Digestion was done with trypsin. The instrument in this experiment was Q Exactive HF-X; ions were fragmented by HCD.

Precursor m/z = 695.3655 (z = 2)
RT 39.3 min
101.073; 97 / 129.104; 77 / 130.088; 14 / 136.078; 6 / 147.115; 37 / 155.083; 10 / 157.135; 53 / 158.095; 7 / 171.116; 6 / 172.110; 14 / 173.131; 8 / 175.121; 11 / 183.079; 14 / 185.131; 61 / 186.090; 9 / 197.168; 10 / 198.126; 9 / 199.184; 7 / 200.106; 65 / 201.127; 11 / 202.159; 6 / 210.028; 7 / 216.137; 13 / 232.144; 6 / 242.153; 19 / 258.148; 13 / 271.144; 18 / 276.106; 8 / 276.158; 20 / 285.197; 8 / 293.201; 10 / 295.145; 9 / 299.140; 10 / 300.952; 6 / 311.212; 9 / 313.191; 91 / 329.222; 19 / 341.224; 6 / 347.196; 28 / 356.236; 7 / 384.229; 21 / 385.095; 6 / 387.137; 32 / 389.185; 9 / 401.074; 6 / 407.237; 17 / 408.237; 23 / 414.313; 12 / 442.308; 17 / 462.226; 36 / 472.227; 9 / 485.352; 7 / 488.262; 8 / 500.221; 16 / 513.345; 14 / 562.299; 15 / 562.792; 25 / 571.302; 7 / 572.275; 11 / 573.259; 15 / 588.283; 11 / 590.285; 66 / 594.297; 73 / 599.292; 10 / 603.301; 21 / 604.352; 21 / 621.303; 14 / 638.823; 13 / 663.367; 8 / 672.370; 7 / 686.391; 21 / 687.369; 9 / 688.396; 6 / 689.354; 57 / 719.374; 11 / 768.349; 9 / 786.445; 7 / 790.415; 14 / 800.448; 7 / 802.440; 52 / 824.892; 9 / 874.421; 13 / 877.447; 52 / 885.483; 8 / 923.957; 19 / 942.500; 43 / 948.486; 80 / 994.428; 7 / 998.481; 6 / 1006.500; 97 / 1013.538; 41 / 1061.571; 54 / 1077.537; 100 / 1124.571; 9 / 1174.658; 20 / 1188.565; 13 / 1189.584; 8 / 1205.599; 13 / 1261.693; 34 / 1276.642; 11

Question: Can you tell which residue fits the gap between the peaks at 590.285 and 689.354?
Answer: Observed 99.069, residue mass 99.068, matched to valine (V).

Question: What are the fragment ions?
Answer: y_1 (147.12), y_2 (276.16), y_3 (347.20), y_4 (462.23), y_5 (590.29), y_6 (689.35), y_7 (802.44), y_9 (1006.50), y_10 (1077.54), y_11 (1205.60), y_11 2+ (603.30), y_12 (1276.64), y_12 2+ (638.82), b_2 (185.13), b_3 (313.19), b_4 (384.23), b_6 (588.28), b_8 (800.45), y_1-H2O (129.10), y_1-NH3 (130.09), y_2-H2O (258.15), y_5-H2O (572.28), y_5-NH3 (573.26), y_8-CH4SO (885.48), y_9-CH4SO (942.50), y_10-CH4SO (1013.54), y_11-NH3 (1188.57), y_11-CH4SO 2+ (571.30), y_11-H2O 2+ (594.30), a_2 (157.14), a_3 (285.20), a_4 (356.24), precursor-CH4SO 2+ (663.37), int(AQ-CO) (172.11), int(AQ) (200.11), int(AQA) (271.14), int(AGM(+15.99)) (276.11), int(LVQ) (341.22), int(M(+15.99)LVQ) (488.26), immonium Q (101.07)

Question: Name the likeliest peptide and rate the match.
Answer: IAQAGM(+15.99)LVQDAEK
Probability correct: 99%
Other candidates: none in contention
Apparently also in the isolation window: KSIIASADQSLTR, charge 2, m/z 695.40; its peaks: y_1 (175.12), b_2 (216.14), b_3 (329.22), b_4 (442.31), b_5 (513.35), y_5 (604.35), y_6 (719.37), b_8 (786.45), y_7 (790.42), y_8 (877.45), y_9 (948.49), y_10 (1061.57), y_11 (1174.66), y_12 (1261.69)